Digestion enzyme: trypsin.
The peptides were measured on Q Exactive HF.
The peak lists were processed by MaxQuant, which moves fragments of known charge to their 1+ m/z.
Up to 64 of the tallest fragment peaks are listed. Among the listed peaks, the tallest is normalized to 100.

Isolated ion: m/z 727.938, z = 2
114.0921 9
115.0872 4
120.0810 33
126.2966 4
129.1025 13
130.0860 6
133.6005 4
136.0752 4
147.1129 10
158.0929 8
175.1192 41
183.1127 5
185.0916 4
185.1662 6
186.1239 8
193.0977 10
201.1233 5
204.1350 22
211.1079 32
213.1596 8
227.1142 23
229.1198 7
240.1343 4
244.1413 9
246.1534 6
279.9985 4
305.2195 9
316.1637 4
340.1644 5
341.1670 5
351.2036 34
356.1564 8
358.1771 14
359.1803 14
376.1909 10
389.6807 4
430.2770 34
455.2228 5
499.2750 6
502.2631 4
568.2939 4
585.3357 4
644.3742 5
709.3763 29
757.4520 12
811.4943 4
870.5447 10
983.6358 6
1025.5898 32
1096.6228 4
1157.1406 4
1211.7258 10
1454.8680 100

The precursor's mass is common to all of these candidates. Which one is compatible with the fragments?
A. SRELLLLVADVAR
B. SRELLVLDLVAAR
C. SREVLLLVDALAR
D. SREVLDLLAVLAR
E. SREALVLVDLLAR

Answer: C
Compare the matched b and y ions: 4 for A, 7 for B, 13 for C, 8 for D and 5 for E.

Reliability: 99%
Ions assigned: 158.0929 y1-NH3, 175.1192 y1, 227.1142 b2-NH3, 244.1413 b2, 246.1534 y2, 356.1564 b3-NH3, 430.2770 y4, 455.2228 b4-NH3, 585.3357 b5, 644.3742 y6, 757.4520 y7, 811.4943 b7, 870.5447 y8, 983.6358 y9, 1025.5898 b9, 1096.6228 b10, 1211.7258 y11, 1454.8680 precursor